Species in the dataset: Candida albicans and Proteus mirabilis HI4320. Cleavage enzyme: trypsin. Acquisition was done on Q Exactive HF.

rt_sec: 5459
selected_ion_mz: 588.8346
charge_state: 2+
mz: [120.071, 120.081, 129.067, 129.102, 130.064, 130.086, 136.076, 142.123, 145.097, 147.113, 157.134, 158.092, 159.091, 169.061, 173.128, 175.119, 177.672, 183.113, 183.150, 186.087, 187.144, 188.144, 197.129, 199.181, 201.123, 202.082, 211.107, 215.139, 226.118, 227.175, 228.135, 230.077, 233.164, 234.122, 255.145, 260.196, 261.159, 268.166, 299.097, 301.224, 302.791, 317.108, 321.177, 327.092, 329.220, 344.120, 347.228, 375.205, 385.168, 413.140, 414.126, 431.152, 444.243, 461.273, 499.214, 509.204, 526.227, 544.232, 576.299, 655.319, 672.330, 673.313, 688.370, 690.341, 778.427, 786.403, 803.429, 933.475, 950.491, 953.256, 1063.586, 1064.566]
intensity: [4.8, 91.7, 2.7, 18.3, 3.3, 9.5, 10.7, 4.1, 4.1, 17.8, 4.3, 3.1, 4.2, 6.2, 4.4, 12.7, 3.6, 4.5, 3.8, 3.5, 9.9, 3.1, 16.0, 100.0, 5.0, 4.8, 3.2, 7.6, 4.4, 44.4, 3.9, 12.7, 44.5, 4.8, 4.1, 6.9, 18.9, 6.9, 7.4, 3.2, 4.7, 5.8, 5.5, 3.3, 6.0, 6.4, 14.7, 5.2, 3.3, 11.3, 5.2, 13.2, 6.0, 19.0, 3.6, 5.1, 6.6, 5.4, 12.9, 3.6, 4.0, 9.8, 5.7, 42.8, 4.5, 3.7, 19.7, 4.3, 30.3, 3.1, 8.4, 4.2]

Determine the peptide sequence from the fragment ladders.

The neutral mass calculated from the precursor m/z 588.8346 and charge 2+ is 1175.655 Da.

y series, read from the C-terminus, beginning at water plus a proton (19.018):
y1 147.113: +128.095 = K
y2 260.196: +113.083 = L/I
y3 347.228: +87.032 = S
y4 461.273: +114.045 = N
y5 576.299: +115.026 = D
y6 690.341: +114.042 = N
y7 803.429: +113.088 = L/I
y8 950.491: +147.062 = F
y9 1063.586: +113.095 = L/I
Difference between MH+ and the last y ion: 113.08 = L/I

For the matched peptide, ILFINDNSLK, the calculated mass is 1175.655 Da. The masses do not tell L from I, so that choice is not read from the ladders.

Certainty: 99%
Peak annotations:
147.113 → y1+
260.196 → y2+
347.228 → y3+
461.273 → y4+
576.299 → y5+
690.341 → y6+
803.429 → y7+
950.491 → y8+
1063.586 → y9+
227.175 → b2+
129.102 → y1-H2O+
130.086 → y1-NH3+
329.220 → y3-H2O+
444.243 → y4-NH3+
672.330 → y6-H2O+
673.313 → y6-NH3+
786.403 → y7-NH3+
933.475 → y8-NH3+
199.181 → a2+
173.128 → internal SL-CO
183.113 → internal SL-H2O
201.123 → internal SL
202.082 → internal NS
228.135 → internal IN
230.077 → internal ND
233.164 → internal LF-CO
261.159 → internal LF
299.097 → internal DNS-H2O
317.108 → internal DNS
344.120 → internal NDN
375.205 → internal FIN
431.152 → internal NDNS
120.081 → imm. F